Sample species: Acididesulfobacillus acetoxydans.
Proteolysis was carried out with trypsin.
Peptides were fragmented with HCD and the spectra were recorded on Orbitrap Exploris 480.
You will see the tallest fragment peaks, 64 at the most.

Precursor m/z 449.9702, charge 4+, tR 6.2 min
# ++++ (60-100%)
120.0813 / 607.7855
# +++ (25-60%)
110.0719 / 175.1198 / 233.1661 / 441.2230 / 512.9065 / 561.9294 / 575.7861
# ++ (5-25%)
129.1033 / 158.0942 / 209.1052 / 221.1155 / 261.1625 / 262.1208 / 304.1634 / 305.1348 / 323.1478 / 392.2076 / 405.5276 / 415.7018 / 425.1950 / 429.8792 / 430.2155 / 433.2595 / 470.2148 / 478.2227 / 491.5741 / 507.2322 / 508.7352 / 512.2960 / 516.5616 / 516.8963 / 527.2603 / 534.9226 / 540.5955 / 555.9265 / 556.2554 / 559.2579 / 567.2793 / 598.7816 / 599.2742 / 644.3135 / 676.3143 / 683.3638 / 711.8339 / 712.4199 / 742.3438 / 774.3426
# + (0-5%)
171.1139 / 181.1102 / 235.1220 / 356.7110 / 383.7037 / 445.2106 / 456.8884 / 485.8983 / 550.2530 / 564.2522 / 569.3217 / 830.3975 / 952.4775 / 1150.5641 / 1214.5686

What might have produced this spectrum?
LFNAHPTGEM[Oxidation]NKHER
How sure: 99%

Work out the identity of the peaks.
607.7855 = y10^2+, 120.0813 = immonium F, 575.7861 = y10-CH4SO^2+, 561.9294 = y14^3+, 110.0719 = immonium H, 175.1198 = y1, 233.1661 = a2, 512.9065 = y13^3+, 441.2230 = y3, 209.1052 = int AH, 559.2579 = y9^2+, 323.1478 = int NAH, 599.2742 = y10-NH3^2+, 262.1208 = int FN, 598.7816 = y10-H2O^2+, 676.3143 = y11^2+, 470.2148 = int FNAH, 508.7352 = y8^2+, 221.1155 = y3^2+, 527.2603 = y9-CH4SO^2+, 405.5276 = y10^3+, 304.1634 = y2, 711.8339 = y12^2+, 261.1625 = b2, 683.3638 = y5, 644.3135 = y11-CH4SO^2+, 158.0942 = y1-NH3, 415.7018 = y6^2+, 550.2530 = y9-H2O^2+, 1214.5686 = y10, 235.1220 = int HP, 1150.5641 = y10-CH4SO, 383.7037 = y6-CH4SO^2+, 569.3217 = y4, 181.1102 = int AH-CO, 830.3975 = y6